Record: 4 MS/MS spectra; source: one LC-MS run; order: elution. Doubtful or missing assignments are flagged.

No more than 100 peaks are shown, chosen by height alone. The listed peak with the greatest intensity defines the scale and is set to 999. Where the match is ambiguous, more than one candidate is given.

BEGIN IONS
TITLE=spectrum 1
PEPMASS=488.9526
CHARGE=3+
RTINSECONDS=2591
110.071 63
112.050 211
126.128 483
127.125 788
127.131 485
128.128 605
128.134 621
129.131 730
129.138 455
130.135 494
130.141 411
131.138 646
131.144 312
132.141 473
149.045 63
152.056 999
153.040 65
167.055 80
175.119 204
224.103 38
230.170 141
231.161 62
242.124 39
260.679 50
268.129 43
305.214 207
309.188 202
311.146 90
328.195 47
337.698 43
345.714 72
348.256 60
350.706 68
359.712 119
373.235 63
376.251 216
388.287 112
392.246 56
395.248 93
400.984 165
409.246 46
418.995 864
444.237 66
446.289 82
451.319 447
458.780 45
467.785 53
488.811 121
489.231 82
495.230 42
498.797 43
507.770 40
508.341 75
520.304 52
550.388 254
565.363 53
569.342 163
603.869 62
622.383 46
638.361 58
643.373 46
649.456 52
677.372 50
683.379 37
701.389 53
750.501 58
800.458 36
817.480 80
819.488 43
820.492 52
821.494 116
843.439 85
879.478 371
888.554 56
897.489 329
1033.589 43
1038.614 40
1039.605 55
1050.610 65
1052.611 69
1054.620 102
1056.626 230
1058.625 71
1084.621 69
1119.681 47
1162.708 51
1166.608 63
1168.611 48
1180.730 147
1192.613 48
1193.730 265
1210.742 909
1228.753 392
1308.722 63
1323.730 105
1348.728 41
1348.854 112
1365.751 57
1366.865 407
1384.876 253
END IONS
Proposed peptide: (tmtpro)-RSS(ph)TVVK(tmtpro), probability 0.65; (tmtpro)-RS(ph)STVVK(tmtpro), probability 0.25
These differ only in where the modification sits.
Explained peaks (best match): 127.125 = reporter ion | 129.131 = reporter ion | 131.138 = reporter ion | 128.134 = reporter ion | 128.128 = reporter ion | 130.135 = reporter ion | 127.131 = reporter ion | 126.128 = reporter ion | 132.141 = reporter ion | 129.138 = reporter ion | 451.319 = y1 | 130.141 = reporter ion | 131.144 = reporter ion | 550.388 = y2 | 305.214 = whole tag | 309.188 = b3-H3PO4++ | 359.712 = b4-H3PO4++ | 817.480 = b5-H3PO4 | 231.161 = b1++ | 750.501 = y4 | 649.456 = y3 | 409.246 = b5-H3PO4++ | 458.780 = b6-H3PO4++ | 507.770 = b6++

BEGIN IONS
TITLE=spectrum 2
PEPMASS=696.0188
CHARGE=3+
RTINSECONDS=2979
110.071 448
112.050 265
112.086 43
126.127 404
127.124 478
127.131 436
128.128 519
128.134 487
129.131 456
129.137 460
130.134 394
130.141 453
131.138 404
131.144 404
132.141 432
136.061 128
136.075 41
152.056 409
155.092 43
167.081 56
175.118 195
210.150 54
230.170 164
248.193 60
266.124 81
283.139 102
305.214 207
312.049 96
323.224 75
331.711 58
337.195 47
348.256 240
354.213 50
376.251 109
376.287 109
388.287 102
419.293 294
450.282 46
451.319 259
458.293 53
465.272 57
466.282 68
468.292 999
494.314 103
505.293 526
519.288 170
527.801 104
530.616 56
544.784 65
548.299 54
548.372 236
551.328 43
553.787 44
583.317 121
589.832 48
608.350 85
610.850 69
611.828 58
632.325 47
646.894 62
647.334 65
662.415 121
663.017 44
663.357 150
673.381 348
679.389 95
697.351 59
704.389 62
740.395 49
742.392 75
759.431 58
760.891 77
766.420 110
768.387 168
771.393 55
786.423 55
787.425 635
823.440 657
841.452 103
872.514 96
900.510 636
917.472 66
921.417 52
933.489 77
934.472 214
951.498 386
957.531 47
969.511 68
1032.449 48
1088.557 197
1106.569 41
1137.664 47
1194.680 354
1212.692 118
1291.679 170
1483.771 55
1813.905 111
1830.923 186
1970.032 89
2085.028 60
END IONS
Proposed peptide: (tmtpro)-AEPANLHQGSAAS(ph)PPVR, probability 0.99
Mass error: +0.8 ppm | Bonds covered: 10 of 16
Explained peaks: 468.292 = y4 | 823.440 = y9-H3PO4 | 900.510 = b6 | 787.425 = b5 | 505.293 = b2 | 128.128 = reporter ion | 128.134 = reporter ion | 127.124 = reporter ion | 129.137 = reporter ion | 129.131 = reporter ion | 130.141 = reporter ion | 110.071 = imm H | 127.131 = reporter ion | 132.141 = reporter ion | 126.127 = reporter ion | 131.138 = reporter ion | 131.144 = reporter ion | 130.134 = reporter ion | 951.498 = y10-H3PO4 | 673.381 = b4 | 348.256 = a1 | 305.214 = whole tag | 1088.557 = y11-H3PO4 | 175.118 = y1 | 519.288 = b7++ | 1291.679 = b10-H2O | 663.357 = precursor-H3PO4+++ | 583.317 = b8++ | 766.420 = y8-H3PO4 | 376.251 = b1 | 283.139 = internal PAN | 872.514 = a6 | 679.389 = y7-H3PO4 | 608.350 = y6-H3PO4 | 266.124 = internal HQ | 760.891 = b13-H3PO4++ | 742.392 = y15-H3PO4++ | 544.784 = y11-H3PO4++ | 611.828 = b9++ | 759.431 = a5 | 1483.771 = y15-H3PO4 | 921.417 = y9 | 354.213 = y3-NH3 | 1032.449 = y10-NH3 | 450.282 = y4-H2O | 112.086 = imm R-NH3

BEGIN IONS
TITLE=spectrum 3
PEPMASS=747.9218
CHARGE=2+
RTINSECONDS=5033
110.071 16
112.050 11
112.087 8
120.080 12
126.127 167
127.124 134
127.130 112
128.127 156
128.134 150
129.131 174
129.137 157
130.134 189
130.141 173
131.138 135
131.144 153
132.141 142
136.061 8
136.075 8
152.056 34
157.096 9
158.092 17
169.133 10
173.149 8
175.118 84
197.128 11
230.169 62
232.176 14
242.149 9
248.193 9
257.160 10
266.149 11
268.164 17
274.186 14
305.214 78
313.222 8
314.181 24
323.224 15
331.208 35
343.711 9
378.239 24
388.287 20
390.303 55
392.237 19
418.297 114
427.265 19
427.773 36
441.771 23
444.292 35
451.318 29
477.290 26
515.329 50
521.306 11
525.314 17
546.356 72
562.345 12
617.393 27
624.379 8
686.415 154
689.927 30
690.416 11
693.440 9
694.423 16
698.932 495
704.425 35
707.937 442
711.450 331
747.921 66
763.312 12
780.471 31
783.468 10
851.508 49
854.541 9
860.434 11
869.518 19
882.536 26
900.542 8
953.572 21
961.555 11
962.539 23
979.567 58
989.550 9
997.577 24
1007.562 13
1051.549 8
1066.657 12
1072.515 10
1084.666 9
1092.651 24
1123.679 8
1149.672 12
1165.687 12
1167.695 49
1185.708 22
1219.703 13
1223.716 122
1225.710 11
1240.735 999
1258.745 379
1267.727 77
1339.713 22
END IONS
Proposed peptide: (tmtpro)-LQAS(ph)PVALGVR, probability 0.99
Mass error: -0.1 ppm | Bonds covered: 9 of 10
Explained peaks: 698.932 = precursor-H3PO4++ | 711.450 = y7 | 130.134 = reporter ion | 129.131 = reporter ion | 130.141 = reporter ion | 126.127 = reporter ion | 129.137 = reporter ion | 128.127 = reporter ion | 686.415 = b4-H3PO4 | 131.144 = reporter ion | 128.134 = reporter ion | 132.141 = reporter ion | 131.138 = reporter ion | 127.124 = reporter ion | 418.297 = b1 | 127.130 = reporter ion | 175.118 = y1 | 305.214 = whole tag | 546.356 = b2 | 747.921 = precursor++ | 979.567 = y10-H3PO4 | 390.303 = a1 | 515.329 = y5 | 851.508 = y9-H3PO4 | 331.208 = y3 | 444.292 = y4 | 780.471 = y8-H3PO4 | 617.393 = b3 | 882.536 = b6-H3PO4 | 314.181 = y3-NH3 | 953.572 = b7-H3PO4 | 427.265 = y4-NH3 | 158.092 = y1-NH3 | 268.164 = internal PVA | 694.423 = y7-NH3 | 274.186 = y2 | 1066.657 = b8-H3PO4 | 860.434 = y8-H2O | 257.160 = y2-NH3 | 783.468 = b5-H3PO4 | 242.149 = internal ALG | 1051.549 = b7 | 1123.679 = b9-H3PO4 | 112.087 = imm R-NH3

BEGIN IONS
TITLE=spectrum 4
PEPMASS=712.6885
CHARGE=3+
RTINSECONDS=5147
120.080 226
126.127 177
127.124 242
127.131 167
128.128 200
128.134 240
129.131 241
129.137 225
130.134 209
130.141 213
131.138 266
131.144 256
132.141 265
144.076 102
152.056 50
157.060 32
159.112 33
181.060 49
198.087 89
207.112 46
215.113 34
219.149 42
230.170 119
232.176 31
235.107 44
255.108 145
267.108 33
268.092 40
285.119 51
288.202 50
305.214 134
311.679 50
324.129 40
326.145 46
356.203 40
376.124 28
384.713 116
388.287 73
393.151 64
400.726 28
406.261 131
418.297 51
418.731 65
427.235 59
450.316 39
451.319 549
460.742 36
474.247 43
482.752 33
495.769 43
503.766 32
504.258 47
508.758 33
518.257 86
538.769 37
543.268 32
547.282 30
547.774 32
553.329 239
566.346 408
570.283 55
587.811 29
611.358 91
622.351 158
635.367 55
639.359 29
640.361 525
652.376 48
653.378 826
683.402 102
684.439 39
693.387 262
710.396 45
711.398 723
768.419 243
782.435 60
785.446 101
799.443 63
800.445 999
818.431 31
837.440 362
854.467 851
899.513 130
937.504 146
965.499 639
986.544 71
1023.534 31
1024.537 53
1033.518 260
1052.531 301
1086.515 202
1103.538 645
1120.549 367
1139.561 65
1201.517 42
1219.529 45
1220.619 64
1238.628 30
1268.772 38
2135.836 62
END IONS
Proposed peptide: (tmtpro)-TFSAGS(ph)QSSVFSDK(tmtpro), probability 0.99
Mass error: +0.2 ppm | Bonds covered: 10 of 13
Explained peaks: 800.445 = y4 | 653.378 = y3 | 965.499 = b7-H3PO4 | 451.319 = y1 | 640.361 = b3 | 566.346 = y2 | 837.440 = b6-H3PO4 | 1052.531 = b8-H3PO4 | 131.138 = reporter ion | 132.141 = reporter ion | 693.387 = b4-H2O | 131.144 = reporter ion | 768.419 = b5 | 127.124 = reporter ion | 129.131 = reporter ion | 128.134 = reporter ion | 553.329 = b2 | 120.080 = imm F | 129.137 = reporter ion | 130.141 = reporter ion | 130.134 = reporter ion | 128.128 = reporter ion | 126.127 = reporter ion | 127.131 = reporter ion | 622.351 = b3-H2O | 305.214 = whole tag | 406.261 = b1 | 899.513 = y5 | 986.544 = y6 | 1139.561 = b9-H3PO4 | 782.435 = y4-H2O | 635.367 = y3-H2O | 207.112 = internal FS-CO | 1219.529 = b9-H2O | 235.107 = internal FS | 1238.628 = b10-H3PO4 | 400.726 = y4++

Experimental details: Sample organism: Mus musculus. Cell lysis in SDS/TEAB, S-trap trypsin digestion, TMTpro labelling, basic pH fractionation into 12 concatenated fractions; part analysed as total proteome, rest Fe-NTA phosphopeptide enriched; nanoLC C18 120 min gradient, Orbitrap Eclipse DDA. Experimental condition: material: chondrocytes; extract: phosphopeptide enriched (Fe-NTA); fraction: 01. Digestion of the proteins employed trypsin.